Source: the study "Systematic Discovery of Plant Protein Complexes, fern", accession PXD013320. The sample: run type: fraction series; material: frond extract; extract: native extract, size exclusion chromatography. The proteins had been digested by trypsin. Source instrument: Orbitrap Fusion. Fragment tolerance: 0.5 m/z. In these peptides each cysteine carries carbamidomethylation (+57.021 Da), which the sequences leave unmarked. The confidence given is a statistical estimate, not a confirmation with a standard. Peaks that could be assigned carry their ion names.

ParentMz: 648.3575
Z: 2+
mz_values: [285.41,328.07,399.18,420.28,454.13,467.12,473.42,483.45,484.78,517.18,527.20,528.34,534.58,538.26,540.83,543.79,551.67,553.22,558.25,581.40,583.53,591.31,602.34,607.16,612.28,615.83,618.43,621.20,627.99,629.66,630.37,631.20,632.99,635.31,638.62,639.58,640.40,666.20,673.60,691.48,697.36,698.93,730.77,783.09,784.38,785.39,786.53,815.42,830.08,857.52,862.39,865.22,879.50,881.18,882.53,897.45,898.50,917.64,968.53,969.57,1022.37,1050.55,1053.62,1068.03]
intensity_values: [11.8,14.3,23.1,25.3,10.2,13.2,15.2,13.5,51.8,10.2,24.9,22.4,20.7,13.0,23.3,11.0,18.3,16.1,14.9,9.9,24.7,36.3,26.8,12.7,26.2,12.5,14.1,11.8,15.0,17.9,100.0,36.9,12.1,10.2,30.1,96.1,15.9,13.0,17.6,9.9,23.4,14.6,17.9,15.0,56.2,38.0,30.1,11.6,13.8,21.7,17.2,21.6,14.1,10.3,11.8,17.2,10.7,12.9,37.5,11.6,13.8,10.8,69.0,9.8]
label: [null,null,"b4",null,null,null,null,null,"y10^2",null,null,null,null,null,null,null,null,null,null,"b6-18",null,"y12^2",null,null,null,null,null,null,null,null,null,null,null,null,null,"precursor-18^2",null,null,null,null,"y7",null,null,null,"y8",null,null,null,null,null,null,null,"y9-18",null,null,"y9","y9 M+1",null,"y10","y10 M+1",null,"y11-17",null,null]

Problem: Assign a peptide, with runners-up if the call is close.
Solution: DLVALSGGHTIGR
Confidence: strong, 95%

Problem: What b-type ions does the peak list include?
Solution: b4.